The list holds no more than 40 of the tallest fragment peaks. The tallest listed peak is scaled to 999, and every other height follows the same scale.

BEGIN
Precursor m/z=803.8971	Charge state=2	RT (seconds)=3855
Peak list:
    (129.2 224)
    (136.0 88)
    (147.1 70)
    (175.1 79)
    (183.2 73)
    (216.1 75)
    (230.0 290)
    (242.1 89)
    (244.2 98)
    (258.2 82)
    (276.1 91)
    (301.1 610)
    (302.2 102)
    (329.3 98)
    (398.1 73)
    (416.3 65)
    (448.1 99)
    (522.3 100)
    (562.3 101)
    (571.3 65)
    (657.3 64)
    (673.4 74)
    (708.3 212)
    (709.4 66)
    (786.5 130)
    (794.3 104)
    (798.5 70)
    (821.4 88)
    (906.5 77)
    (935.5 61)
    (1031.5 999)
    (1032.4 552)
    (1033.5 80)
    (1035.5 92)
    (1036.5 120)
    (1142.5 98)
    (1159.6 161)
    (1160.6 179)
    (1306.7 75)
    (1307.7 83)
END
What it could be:
  NDAFQPLIGESYPR (near certain)
PTMs: none | Molecular formula: C72H107N19O23 | Calculated mass: 1605.7787 Da | Error: +0.6 ppm | Share of listed intensity explained: 64% | Bond coverage: 9 of 13 | Protein: 5,6-dihydroxyindole-2-carboxylic acid oxidase (tyrp1.L, Q7ZYE8) | Residues: 509-522 | Taxon: Xenopus laevis | Residues the ladder does not order: N1-D2, G9-E10, S11-P13
Ions assigned: Y immonium 136.0 | y(1) 175.1 | b(2) 230.0 | b(3) 301.1 | b(4) 448.1 | y(4) 522.3 | y(10)-H2O²⁺ 571.3 | b(6) 673.4 | y(6) 708.3 | y(6)+i 709.4 | b(7) 786.5 | y(7) 821.4 | y(9) 1031.5 | y(9)+i 1032.4 | y(10)-NH3 1142.5 | y(10) 1159.6 | y(11) 1306.7

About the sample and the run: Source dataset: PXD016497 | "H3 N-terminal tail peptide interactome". The sample was prepared from Xenopus laevis. Sample conditions: material: egg extract; extract: biotinylated H3.3 N-terminal tail peptide pull-down, streptavidin beads. The enzyme used for digestion was trypsin. Recorded with HCD fragmentation (instrument: Orbitrap Fusion). Fragment tolerance: 0.5 m/z.